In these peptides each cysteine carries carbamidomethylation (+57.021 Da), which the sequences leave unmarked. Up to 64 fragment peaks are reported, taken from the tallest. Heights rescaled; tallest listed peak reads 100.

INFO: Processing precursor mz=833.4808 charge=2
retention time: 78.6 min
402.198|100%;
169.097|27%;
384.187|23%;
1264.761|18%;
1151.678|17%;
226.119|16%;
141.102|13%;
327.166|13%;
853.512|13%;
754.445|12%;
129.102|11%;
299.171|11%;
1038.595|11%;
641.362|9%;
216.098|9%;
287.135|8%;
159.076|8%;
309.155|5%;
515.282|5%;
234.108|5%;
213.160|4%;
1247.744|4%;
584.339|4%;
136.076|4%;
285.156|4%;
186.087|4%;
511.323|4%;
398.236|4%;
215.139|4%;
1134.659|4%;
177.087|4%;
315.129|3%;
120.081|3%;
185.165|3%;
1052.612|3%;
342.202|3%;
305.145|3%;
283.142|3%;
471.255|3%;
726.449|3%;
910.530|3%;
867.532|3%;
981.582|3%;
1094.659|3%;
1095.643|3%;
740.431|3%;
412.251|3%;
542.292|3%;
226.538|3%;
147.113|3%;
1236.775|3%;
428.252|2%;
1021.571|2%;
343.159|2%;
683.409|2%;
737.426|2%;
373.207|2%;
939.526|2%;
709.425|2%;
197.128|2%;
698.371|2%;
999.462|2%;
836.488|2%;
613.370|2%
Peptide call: GLKENVIVGQLIPAGTG (99%)
PTMs: none
Formula: C74H128N20O23
Calculated monoisotopic mass: 1664.9461 Da
Cleavages seen: 12 of 16
Source protein: DNA-directed RNA polymerase subunit beta' (rpoC, H9UF08)
Location: 1610-1626
Protein's organism: Fervidobacterium pennivorans
Observed mass: 1664.947 Da
Termini: one end was not made by the enzyme
Fragment ions:
141.102: int PA-CO
159.076: y2-H2O
169.097: int PA
177.087: y2
185.165: int VI-CO
186.087: int GQ
213.160: int VI
216.098: y3-H2O
226.119: int PAG
234.108: y3
285.156: int VGQ
287.135: y4-H2O
299.171: int GQL
305.145: y4
327.166: int PAGT
343.159: int ENV
384.187: y5-H2O
402.198: y5
428.252: b4
471.255: int KENV
515.282: y6
542.292: b5
613.370: a6
641.362: b6
726.449: a7
737.426: b7-NH3
754.445: b7
836.488: b8-NH3
853.512: b8
910.530: b9
1021.571: b10-NH3
1038.595: b10
1134.659: b11-NH3
1151.678: b11
1247.744: b12-NH3
1264.761: b12

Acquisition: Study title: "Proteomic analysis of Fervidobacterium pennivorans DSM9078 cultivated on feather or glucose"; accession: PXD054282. The sample analysed here came from Fervidobacterium pennivorans DSM 9078. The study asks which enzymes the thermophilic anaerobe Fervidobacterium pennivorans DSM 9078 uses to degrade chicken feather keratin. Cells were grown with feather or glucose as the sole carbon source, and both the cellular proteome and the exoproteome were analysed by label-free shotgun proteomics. The sample: strain: DSM 9078; genome: CP003260. Protease: trypsin. The mass spectrometer was Orbitrap Exploris 480.